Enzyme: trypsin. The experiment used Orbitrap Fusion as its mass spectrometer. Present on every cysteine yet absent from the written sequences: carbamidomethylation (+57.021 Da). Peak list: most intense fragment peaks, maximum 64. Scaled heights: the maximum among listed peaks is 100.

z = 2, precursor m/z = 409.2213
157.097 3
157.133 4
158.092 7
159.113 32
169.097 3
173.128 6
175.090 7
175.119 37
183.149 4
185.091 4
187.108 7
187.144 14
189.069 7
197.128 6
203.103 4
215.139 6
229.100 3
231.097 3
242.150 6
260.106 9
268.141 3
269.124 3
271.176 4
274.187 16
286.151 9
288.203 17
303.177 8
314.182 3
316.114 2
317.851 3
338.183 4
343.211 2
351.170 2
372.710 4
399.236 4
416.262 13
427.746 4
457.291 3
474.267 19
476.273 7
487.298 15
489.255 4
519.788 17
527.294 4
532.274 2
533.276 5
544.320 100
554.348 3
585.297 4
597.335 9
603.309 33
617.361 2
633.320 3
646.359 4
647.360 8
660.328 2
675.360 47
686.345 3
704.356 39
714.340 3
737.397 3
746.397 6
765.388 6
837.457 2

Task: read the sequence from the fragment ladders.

Neutral mass 816.428 Da (precursor m/z 409.2213, 2+).

In the y series, reading runs from the C-terminus and begins at water plus a proton (19.018):
y1 175.119: +156.101 = R
y2 303.177: +128.058 = Q
y3 416.262: +113.085 = L/I
y4 487.298: +71.036 = A
y5 544.320: +57.022 = G
y6 675.360: +131.040 = M
y7 746.397: +71.037 = A
MH+ minus the last y ion: 71.04 = A

Result: AAMGALQR, 816.428 Da (calculated). Caveat: nothing in these steps tells L from I.

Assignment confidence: 99%
Assignments: {"y1-17": 158.092, "y1": 175.119, "int MG": 189.069, "int LQ": 242.150, "int AMG": 260.106, "y2-17": 286.151, "y2": 303.177, "y6^2": 338.183, "y3-17": 399.236, "y3": 416.262, "y4": 487.298, "y5-17": 527.294, "y5": 544.320, "y6": 675.360, "y7": 746.397}